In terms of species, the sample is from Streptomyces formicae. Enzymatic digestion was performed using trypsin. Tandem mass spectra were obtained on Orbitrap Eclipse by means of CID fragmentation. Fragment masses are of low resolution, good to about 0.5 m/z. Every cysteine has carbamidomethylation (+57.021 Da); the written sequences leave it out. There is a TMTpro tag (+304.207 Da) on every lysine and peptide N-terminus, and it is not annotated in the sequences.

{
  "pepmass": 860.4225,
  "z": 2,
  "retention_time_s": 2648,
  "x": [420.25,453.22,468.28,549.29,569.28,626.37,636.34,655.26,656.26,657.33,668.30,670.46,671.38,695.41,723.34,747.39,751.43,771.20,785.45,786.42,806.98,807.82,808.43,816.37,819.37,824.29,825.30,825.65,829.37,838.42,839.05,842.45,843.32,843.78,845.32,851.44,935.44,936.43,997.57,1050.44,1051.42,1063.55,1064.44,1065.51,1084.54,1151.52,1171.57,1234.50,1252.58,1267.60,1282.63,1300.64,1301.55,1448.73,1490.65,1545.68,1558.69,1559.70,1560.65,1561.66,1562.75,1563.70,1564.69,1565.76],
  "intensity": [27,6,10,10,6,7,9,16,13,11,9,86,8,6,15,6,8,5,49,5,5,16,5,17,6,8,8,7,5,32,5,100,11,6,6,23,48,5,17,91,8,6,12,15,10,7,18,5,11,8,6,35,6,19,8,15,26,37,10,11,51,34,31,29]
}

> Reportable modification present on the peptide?
Nope.

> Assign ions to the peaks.
y4 (468.28), y5 +T (569.28), y6 +T (670.46), y7 +D (785.45), y9 +PD (997.57), y10 +S (1084.54), y11 +S (1171.57), y12 +E (1300.64), b1 +D (420.25), b2 +E (549.29), b3 +S (636.34), b4 +S (723.34), b6 +PD (935.44), b7 +D (1050.44), b8 +T (1151.52), b9 +T (1252.58), b11 +PV (1448.73), b12 +P (1545.68), y12-H2O (1282.63), b9-H2O (1234.50), a4 (695.41), p-H2O 2+ (851.44), y6 isotope (671.38), y7 isotope (786.42), b6 isotope (936.43), b7 isotope (1051.42), y12 isotope (1301.55)

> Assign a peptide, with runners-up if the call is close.
DESSPDDTTPVPR (0.99)

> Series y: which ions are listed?
y4, y5, y6, y7, y9, y10, y11 and y12.

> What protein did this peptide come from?
Secreted subtilisin-like protease (KY5_1732, A0A291Q4P7), residues 351 to 363.

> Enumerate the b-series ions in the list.
b1, b2, b3, b4, b6, b7, b8, b9, b11 and b12.